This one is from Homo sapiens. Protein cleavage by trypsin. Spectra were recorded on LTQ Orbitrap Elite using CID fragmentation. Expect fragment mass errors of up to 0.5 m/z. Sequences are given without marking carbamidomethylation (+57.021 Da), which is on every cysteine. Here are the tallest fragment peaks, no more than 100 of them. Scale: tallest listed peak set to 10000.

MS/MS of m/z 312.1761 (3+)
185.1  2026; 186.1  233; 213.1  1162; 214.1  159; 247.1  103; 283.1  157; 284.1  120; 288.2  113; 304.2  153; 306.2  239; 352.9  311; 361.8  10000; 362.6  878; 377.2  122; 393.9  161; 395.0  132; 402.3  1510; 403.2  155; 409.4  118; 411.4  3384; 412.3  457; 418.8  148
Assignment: LVFYQHK
Reliability: secure
PTMs: none
Monoisotopic mass: 933.5072 Da
Error: -0.8 ppm
Share of listed intensity explained: 77%
Bond coverage: 2 of 6
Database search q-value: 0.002
Termini: one end was not made by the enzyme
Fragment matches: 185.1 is a2+, 213.1 is b2+, 306.2 is precursor-H2O+++, 361.8 is y5++, 411.4 is y6++